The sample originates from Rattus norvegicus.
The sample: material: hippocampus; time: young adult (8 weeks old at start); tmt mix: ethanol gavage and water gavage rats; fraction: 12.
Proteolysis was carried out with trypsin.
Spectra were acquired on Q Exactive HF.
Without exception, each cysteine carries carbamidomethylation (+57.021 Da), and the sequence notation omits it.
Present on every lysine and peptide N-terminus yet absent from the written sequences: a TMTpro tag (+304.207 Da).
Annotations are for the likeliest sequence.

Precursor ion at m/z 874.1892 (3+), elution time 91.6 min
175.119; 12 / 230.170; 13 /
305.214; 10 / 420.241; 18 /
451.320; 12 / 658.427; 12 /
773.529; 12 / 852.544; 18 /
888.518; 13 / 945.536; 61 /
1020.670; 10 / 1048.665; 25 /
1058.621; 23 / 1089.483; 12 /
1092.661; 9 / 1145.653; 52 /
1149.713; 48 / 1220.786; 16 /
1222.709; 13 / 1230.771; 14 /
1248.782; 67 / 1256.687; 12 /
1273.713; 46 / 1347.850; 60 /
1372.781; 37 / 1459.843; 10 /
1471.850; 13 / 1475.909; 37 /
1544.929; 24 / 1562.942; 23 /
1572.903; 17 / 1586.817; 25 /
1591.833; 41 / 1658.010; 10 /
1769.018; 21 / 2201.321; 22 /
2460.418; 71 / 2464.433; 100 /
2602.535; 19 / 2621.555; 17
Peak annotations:
- y1, 175.119
- y6, 658.427
- y8, 888.518
- y9, 945.536
- y10, 1058.621
- y11, 1145.653
- y12, 1273.713
- y13, 1372.781
- y14, 1471.850
- y15, 1572.903
- y17, 1769.018
- y18, 2201.321
- b1, 420.241
- b2, 852.544
- b4, 1048.665
- b5, 1149.713
- b6, 1248.782
- b7, 1347.850
- b8, 1475.909
- b9, 1562.942
- y12-NH3, 1256.687
- b6-H2O, 1230.771
- b9-H2O, 1544.929
- b10-H2O, 1658.010
- a4, 1020.670
- a6, 1220.786
- tag ion, 305.214
Shortlist:
1) DKPVTVVQSIGTEVIGTLR, 99%
Modified residues: only the fixed ones
Chemical formula: C104[13C]14H204N26[15N]4O35
Cleavages seen: 12 of 18
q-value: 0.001